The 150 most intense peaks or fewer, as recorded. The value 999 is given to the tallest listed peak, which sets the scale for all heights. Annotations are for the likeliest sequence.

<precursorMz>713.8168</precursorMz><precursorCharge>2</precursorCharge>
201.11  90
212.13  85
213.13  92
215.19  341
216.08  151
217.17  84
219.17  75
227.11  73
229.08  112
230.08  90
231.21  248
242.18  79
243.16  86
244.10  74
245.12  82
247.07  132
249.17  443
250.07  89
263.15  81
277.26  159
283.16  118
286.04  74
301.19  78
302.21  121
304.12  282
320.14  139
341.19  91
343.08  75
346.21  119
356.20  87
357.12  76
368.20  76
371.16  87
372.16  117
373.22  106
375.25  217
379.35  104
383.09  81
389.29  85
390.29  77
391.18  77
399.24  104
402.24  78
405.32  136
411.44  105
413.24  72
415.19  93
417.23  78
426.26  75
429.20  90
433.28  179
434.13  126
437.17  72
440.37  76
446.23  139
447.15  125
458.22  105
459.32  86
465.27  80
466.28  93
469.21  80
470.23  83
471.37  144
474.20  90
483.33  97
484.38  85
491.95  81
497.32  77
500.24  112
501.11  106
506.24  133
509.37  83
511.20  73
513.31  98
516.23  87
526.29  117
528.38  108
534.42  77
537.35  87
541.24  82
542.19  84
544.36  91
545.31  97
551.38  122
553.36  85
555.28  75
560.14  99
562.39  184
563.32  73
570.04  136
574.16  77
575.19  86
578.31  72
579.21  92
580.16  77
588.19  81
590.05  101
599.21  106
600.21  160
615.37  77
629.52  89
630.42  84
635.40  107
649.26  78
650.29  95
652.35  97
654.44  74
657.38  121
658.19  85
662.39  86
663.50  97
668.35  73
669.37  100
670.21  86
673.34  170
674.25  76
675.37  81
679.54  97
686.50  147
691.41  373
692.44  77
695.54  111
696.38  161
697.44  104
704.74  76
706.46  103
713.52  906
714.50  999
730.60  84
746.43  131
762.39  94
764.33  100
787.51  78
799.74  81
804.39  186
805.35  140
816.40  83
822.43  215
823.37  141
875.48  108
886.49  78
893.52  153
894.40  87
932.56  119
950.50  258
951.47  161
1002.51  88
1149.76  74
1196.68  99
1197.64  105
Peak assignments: 231.21 b2-H2O or y2, 249.17 b2, 302.21 b3-H2O, 320.14 b3, 346.21 y3, 405.32 a4, 415.19 b4-H2O, 433.28 b4, 544.36 b5-H2O, 562.39 b5, 563.32 b5 13C, 673.34 b6-H2O, 674.25 b6-H2O 13C, 691.41 b6, 692.44 b6 13C, 804.39 b7-H2O, 822.43 b7, 823.37 b7 13C, 875.48 b8-H2O, 893.52 b8, 894.40 b8 13C, 950.50 b9, 951.47 b9 13C
Candidate: M[Oxidation]TAIEEMAGMDVL [99%]
Share of listed intensity explained: 21%
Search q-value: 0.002
Observed mass: 1425.619 Da
Cleavage: one end was not made by the enzyme
Residues whose order the peaks leave open: M1-T2, D11-L13

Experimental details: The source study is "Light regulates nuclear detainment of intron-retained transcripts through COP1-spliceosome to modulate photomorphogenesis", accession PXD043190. Sample: Arabidopsis thaliana. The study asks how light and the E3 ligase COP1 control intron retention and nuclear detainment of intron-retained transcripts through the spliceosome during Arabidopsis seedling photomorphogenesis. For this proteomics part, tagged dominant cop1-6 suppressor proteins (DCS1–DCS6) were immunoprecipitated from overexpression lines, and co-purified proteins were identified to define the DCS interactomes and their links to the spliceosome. Sample conditions: genotype: DCS4 overexpression (Flag tag); treatment: immunoprecipitation bait DCS4 (Flag tag). The sample was digested using trypsin. Spectra were recorded on Orbitrap Fusion using HCD fragmentation. The fragment scans are low resolution (about ±0.5 m/z).